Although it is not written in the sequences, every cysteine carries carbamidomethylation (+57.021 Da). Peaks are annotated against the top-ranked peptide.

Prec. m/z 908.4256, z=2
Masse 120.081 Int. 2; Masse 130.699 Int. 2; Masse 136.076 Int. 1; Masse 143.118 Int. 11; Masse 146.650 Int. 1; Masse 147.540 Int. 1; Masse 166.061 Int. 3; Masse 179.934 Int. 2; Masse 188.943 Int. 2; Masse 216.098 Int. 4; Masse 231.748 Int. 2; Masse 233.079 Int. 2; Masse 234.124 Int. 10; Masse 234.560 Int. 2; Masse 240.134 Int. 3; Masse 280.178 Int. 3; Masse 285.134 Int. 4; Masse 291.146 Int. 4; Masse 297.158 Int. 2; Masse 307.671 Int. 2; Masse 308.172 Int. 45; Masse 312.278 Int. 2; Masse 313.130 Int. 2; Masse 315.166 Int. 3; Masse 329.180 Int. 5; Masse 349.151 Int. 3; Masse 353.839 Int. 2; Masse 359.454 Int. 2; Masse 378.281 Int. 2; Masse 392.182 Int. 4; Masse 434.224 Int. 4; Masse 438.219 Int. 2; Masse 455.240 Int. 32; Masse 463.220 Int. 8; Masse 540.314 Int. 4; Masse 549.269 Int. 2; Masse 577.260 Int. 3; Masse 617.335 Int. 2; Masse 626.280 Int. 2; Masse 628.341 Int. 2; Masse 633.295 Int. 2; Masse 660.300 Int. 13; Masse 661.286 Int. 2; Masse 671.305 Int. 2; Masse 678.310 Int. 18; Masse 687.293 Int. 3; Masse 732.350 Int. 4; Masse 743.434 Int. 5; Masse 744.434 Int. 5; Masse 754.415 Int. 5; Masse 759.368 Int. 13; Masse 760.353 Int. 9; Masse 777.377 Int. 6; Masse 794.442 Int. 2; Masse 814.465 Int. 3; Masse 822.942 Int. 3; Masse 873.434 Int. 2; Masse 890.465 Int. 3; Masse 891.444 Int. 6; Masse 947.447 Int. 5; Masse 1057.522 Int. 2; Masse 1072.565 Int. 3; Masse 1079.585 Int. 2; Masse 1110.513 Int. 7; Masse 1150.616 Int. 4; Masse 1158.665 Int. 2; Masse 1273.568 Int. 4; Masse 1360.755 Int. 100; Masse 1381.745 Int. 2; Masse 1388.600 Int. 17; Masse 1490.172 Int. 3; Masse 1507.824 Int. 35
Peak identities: {"y6": 687.293, "y8 +FI": 947.447, "y9 +Y": 1110.513, "y10 +Y": 1273.568, "y11 +D": 1388.600, "b4": 329.180, "b3-H2O": 240.134, "a2": 143.118, "Imm-F": 120.081, "Imm-Y": 136.076}
Rank 1: LGSAVDYYFIQDDGSR(+10.01)
Confidence: 85%
Competing matches: anything else (15%)
Formula: C74[13C]6H116N16[15N]4O28; Calculated monoisotopic mass: 1814.8351 Da; Mass error: +0.9 ppm; Source protein: DNA polymerase epsilon catalytic subunit A (POLE, Q07864); Position in protein: 78-93; Taxon: Homo sapiens; Measured neutral mass: 1814.837 Da; Residues whose order the peaks leave open: L1-A4, F9-I10, Q11-R16

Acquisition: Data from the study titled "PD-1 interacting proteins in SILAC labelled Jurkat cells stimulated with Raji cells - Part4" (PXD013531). In terms of species, the sample is from Homo sapiens. Conditions of this sample: strain: Jurkat T cells with heavy-labelled Raji B cells; material: PD-1-OST affinity-purified complexes from cell lysate; extract: Strep-Tactin affinity purification. Proteins were digested with trypsin. Run on Orbitrap Fusion Lumos. Where isotope peaks gave a fragment's charge, it was converted to its singly charged m/z.